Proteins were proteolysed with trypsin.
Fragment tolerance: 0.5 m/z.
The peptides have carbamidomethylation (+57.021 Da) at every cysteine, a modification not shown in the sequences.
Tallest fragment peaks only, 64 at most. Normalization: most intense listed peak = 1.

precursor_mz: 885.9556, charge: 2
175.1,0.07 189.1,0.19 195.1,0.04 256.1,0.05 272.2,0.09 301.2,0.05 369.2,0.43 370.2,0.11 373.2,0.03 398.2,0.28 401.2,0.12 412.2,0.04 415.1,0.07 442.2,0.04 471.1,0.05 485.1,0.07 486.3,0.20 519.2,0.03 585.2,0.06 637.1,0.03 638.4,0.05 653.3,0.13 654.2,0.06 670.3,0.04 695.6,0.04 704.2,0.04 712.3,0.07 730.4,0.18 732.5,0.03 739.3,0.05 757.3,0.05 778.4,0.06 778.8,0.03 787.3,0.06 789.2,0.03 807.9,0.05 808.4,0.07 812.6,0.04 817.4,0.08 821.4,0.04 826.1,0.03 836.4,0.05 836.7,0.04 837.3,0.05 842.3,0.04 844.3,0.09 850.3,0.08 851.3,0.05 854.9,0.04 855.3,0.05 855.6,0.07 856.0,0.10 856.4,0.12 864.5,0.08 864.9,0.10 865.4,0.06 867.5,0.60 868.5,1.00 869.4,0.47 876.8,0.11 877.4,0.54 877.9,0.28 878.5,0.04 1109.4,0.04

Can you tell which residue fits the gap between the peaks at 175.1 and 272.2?
The gap comes to 97.1. The residue that fits is proline (P), residue mass 97.1.

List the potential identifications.
HGLGPGPGGNHGAPHRPR, probability 0.99

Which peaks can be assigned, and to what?
y1 (175.1), b2 (195.1), y2 (272.2), b6 (519.2), b9-H2O (712.3), b9 (730.4), b10 (844.3), prec-H2O²⁺ (877.4), prec-NH3²⁺ (877.9), b13 (1109.4)

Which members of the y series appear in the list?
y1 and y2.